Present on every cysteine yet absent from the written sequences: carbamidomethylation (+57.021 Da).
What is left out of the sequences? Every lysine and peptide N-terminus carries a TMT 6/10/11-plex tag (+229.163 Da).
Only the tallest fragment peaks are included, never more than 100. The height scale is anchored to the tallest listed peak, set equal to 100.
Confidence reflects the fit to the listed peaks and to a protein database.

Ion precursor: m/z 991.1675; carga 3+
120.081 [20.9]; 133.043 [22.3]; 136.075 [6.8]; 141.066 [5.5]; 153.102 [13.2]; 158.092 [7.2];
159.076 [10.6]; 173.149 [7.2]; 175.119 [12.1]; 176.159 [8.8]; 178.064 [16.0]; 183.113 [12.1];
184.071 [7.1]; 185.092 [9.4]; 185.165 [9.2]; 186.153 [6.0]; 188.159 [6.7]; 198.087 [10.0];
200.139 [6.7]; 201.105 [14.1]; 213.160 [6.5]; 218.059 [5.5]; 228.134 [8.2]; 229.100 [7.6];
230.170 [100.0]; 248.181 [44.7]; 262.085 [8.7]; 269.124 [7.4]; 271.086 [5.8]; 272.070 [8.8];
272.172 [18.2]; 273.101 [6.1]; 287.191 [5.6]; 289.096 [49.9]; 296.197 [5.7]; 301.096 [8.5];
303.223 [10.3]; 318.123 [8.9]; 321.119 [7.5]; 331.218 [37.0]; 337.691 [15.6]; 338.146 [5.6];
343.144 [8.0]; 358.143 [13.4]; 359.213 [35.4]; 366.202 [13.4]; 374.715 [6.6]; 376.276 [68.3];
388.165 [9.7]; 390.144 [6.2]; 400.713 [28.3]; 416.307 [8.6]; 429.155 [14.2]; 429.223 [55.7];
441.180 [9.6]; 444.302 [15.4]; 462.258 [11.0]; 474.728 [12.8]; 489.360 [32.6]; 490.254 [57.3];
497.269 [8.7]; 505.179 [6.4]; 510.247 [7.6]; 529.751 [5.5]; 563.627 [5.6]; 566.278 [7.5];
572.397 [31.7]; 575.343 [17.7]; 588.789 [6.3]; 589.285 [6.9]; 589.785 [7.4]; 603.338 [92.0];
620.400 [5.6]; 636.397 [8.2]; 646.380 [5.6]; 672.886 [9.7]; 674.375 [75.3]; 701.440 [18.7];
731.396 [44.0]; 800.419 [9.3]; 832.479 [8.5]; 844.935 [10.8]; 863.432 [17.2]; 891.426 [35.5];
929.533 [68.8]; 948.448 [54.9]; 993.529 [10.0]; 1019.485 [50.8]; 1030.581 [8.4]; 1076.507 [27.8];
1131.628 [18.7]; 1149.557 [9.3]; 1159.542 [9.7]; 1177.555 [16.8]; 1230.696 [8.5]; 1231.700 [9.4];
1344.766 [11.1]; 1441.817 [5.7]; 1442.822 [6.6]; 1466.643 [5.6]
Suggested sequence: EMLAGCGAGTCQVIVTTPM[+15.9949]EMLK
How sure: 0.55
Other contenders: EMLAGCGAGTCQVIVTTPMEM[+15.9949]LK (0.45)
The fragments leave the site open.
From protein: Mitochondrial glutamate carrier 1 (Slc25a22, A0A0G2K5L2)
Fragment annotation, taking the likeliest candidate: 133.043 = imm C(cam); 230.170 = cleaved tag; 289.096 = int AGC; 331.218 = a1; 359.213 = b1; 376.276 = y1; 388.165 = int CQV; 390.144 = int TCQ; 462.258 = a2; 489.360 = y2; 490.254 = b2; 497.269 = y6++; 505.179 = int PM[+15.9949]EM; 575.343 = a3; 603.338 = b3; 620.400 = y3; 646.380 = a4; 674.375 = b4; 731.396 = b5; 832.479 = y5-CH4SO; 863.432 = a6; 891.426 = b6; 929.533 = y6-CH4SO; 948.448 = b7; 993.529 = y6; 1019.485 = b8; 1030.581 = y7-CH4SO; 1076.507 = b9; 1131.628 = y8-CH4SO; 1149.557 = y19++; 1159.542 = b10-H2O; 1177.555 = b10; 1230.696 = y9-CH4SO; 1231.700 = y9-CH4SO 13C

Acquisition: In terms of species, the sample is from Rattus norvegicus. Enzyme: trypsin. For these measurements the instrument was Orbitrap Fusion and fragmentation was done by HCD.